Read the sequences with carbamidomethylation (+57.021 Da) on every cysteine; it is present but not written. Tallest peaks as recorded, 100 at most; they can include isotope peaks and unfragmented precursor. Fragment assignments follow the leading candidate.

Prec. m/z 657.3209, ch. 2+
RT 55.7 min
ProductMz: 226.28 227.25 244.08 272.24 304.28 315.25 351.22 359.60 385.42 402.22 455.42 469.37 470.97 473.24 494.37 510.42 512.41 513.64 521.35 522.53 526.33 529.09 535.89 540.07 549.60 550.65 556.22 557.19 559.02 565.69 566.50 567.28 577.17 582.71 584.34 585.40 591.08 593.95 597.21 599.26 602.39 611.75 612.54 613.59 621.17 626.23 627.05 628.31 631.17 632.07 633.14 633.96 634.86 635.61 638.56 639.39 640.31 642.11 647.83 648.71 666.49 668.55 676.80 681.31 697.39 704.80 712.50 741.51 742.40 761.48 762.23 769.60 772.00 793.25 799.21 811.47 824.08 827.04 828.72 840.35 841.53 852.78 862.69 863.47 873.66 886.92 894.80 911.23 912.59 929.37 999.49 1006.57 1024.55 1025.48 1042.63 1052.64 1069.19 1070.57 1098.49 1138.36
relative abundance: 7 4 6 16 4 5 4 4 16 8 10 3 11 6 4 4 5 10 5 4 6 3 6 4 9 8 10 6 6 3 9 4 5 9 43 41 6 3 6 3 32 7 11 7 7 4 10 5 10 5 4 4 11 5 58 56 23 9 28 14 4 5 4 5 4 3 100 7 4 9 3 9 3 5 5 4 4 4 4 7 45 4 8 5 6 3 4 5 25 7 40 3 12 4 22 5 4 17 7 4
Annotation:
- y2, 272.24
- y3, 385.42
- y6, 712.50
- y7, 841.53
- y8, 912.59
- y9, 999.49
- y10, 1070.57
- b2, 244.08
- b3, 315.25
- b4, 402.22
- b5, 473.24
- b6, 602.39
- b9, 929.37
- b10, 1042.63
- y10-H2O, 1052.64
- b2-H2O, 226.28
- b5-H2O, 455.42
- b6-H2O, 584.34
- b7-H2O, 681.31
- b10-H2O, 1024.55
Candidates, best first:
- DQASAEPTEIPR | 99%
Precursor mass error: +1.0 ppm
Cleavages seen: 7 of 11
Species: Saccharomyces cerevisiae
Neutral mass: 1312.627 Da

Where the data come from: Source species: Saccharomyces cerevisiae. Sample conditions: material: mother cells; treatment: alpha-factor synchronization; time: one cell cycle after G1 release; fraction: fraction 1. enzyme=trypsin. Mass spectrometer: LTQ Orbitrap. Low-resolution MS/MS; allow 0.5 m/z on fragment masses.